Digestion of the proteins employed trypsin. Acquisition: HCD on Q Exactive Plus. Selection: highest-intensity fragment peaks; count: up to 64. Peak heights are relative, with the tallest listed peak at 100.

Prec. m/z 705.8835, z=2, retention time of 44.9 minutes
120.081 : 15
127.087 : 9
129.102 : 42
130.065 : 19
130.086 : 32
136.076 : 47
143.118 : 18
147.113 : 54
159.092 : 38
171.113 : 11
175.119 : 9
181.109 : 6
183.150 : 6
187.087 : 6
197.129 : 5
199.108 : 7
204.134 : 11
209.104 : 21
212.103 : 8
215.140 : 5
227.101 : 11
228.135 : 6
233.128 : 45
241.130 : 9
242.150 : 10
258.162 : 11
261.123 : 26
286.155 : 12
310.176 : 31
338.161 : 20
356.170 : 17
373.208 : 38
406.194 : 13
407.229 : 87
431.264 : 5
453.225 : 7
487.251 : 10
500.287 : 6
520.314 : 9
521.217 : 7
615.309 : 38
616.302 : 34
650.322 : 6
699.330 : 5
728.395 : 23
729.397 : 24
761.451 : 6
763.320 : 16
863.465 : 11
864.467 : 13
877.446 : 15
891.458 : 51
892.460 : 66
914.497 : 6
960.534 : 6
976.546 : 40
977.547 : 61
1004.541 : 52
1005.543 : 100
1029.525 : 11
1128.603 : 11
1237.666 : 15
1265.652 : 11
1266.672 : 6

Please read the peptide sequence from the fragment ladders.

The uncharged mass of the precursor at m/z 705.8835 (2+) is 1409.752 Da.

y ladder, starting at 19.018 for water plus a proton, read from the C-terminus:
y1 147.113: +128.095 = K
y2 310.176: +163.063 = Y
y3 407.229: +97.053 = P
y4 520.314: +113.085 = L/I
From the last y ion to the intact peptide (MH+): 890.45 = a gap that this step does not resolve

b ladder from the N-terminus, baseline proton = 1.007:
b? 500.287: +499.280 = a gap that this step does not resolve
b? 615.309: +115.022 = D
b? 728.395: +113.086 = L/I
b? 891.458: +163.063 = Y
b? 1004.541: +113.083 = L/I
How far from the last b ion to MH+ minus water? 388.21 = a gap that this step does not resolve

Sequence with mass gaps: (499.280 Da)DLYLPYK. Read L as L or I.

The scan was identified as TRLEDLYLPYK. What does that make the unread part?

499.280 = TRLE (calculated 499.275)
The peptide's calculated mass is 1409.755 Da.

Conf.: 99%
Labelled peaks: 129.102 is y1-H2O, 130.086 is y1-NH3, 136.076 is imm(Y), 147.113 is y1, 241.130 is b2-NH3, 310.176 is y2, 407.229 is y3, 500.287 is b4, 520.314 is y4, 615.309 is b5, 728.395 is b6, 863.465 is a7, 891.458 is b7, 976.546 is a8, 1004.541 is b8